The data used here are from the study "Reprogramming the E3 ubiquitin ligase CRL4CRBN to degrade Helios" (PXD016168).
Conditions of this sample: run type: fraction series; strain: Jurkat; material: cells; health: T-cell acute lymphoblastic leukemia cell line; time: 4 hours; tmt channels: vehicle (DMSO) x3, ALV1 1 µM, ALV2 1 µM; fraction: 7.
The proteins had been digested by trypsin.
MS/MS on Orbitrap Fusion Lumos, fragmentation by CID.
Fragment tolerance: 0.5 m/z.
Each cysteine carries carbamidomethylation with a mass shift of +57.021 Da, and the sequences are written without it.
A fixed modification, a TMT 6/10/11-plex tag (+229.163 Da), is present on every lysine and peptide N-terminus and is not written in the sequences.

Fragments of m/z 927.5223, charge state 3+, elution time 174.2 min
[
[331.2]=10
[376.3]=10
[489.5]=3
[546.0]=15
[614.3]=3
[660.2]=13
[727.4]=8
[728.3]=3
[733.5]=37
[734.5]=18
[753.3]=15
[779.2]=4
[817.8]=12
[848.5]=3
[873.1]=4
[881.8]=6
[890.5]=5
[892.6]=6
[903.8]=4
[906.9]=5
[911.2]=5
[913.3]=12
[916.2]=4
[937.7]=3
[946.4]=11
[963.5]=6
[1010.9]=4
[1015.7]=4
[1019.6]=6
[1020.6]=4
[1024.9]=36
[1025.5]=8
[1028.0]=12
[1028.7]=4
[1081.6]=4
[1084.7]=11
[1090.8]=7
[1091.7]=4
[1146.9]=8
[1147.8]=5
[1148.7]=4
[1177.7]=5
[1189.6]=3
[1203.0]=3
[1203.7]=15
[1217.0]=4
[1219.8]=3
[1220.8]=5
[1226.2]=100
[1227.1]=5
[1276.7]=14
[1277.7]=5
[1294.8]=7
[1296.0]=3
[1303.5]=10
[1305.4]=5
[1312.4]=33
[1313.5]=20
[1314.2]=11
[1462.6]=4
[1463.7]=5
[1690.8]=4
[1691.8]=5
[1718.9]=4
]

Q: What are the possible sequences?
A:
#1 TPWLYEQEGEVEKPFIK [0.99]

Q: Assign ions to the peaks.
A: b(1) = 331.2; y(1) = 376.3; y(2) = 489.5; y(5)++ = 546.0; b(3) = 614.3; y(7)++ = 660.2; b(4) = 727.4; b(4) 13C = 728.3; y(4) = 733.5; y(4) 13C = 734.5; y(9)++ = 753.3; y(10)++ or y(16)+++ = 817.8; y(11)++ = 881.8; b(5) = 890.5; y(12)++ = 946.4; b(13)-H2O++ = 1015.7; b(6) = 1019.6; b(6) 13C = 1020.6; b(13)++ = 1024.9; y(13)++ = 1028.0; y(5) = 1090.8; y(5) 13C = 1091.7; b(15)++ = 1146.9; y(6) = 1219.8; b(8) = 1276.7; b(8) 13C = 1277.7; b(10) = 1462.6; b(10) 13C = 1463.7; b(12) = 1690.8; b(12) 13C = 1691.8

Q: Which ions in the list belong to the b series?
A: b1, b3, b4, b5, b6, b8, b10, b12, b13 and b15.

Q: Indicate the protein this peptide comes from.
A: Pericentriolar material 1 protein (PCM1, Q15154), residues 1209 to 1225.